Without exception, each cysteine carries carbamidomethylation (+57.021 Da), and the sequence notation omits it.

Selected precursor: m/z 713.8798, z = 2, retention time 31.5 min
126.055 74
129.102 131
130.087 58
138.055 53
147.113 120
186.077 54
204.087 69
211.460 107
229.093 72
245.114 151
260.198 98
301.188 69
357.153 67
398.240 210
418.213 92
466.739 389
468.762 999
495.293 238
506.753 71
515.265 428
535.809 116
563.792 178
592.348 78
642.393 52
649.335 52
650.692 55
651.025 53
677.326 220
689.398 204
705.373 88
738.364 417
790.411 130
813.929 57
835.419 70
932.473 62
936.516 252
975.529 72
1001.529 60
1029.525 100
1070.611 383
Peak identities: y1 +K = 147.113 | y3 +PG = 301.188 | y4 +P = 398.240 | y5 +P = 495.293 | y6 +P = 592.348 | y7 +P = 689.398 | y10 +PQR = 1070.611 | y10++ = 535.809 | b3 +GGN = 229.093 | b4 +Q = 357.153 | b7 +PQR = 738.364 | b8 +P = 835.419 | b8++ = 418.213 | b9 +P = 932.473 | b9++ = 466.739 | b10 +P = 1029.525 | b10++ = 515.265 | b11++ +P = 563.792 | y1-H2O = 129.102 | y1-NH3 = 130.087 | b10-NH3++ = 506.753 | a10 = 1001.529 | precursor-NH3++ = 705.373
Putative peptide: GGNQPQRPPPPPGK, probability 90%
Theoretical neutral mass: 1425.7477 Da; Explained intensity: 59%; Bond coverage: 8 of 13; Protein: Basic salivary proline-rich protein 4 (PRB4, P10163); Position in protein: 43-56; Measured neutral mass: 1425.745 Da

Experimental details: This one is from Homo sapiens. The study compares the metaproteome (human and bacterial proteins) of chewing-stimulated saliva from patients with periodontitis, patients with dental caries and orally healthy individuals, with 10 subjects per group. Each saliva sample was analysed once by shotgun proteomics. Conditions of this sample: material: stimulated saliva; extract: LysC and trypsin digest; method: nano-LC C18 reversed phase, Q Exactive HF, top12 DDA HCD. Fragmented using HCD.